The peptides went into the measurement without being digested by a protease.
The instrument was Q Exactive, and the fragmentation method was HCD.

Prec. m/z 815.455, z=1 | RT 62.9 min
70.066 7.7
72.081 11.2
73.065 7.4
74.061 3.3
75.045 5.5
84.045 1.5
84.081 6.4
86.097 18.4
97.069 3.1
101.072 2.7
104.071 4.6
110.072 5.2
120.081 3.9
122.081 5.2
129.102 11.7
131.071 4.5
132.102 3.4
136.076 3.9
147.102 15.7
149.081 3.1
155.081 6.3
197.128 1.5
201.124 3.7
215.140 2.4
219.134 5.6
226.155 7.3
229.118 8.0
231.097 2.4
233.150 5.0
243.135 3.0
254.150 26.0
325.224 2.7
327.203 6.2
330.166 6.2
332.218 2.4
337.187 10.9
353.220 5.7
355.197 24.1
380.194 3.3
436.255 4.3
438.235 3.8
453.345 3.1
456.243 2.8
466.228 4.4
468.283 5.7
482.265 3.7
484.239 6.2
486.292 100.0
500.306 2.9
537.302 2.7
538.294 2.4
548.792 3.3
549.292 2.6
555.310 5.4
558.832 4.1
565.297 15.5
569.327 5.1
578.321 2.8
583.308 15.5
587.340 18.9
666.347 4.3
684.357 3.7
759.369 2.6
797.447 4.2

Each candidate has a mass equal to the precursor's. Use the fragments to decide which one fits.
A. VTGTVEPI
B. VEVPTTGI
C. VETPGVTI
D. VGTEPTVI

C, sequence VETPGVTI. Matches among the b and y ions: 3 for A, 4 for B, 10 for C and 4 for D.

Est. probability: 99%
Fragment annotation: {"immonium P": 70.066, "immonium V": 72.081, "immonium T": 74.061, "immonium E-H2O": 84.045, "immonium L/I": 86.097, "y1": 132.102, "PG internal": 155.081, "a2": 201.124, "y2-H2O": 215.140, "b2": 229.118, "ET internal": 231.097, "y2": 233.150, "PGV internal": 254.150, "b3": 330.166, "y3": 332.218, "TPGV internal": 355.197, "a5": 456.243, "b5-H2O": 466.228, "y5-H2O": 468.283, "b5": 484.239, "y5": 486.292, "a6": 555.310, "b6-H2O": 565.297, "y6-H2O": 569.327, "b6": 583.308, "y6": 587.340, "b7-H2O": 666.347, "b7": 684.357, "precursor-H2O": 797.447}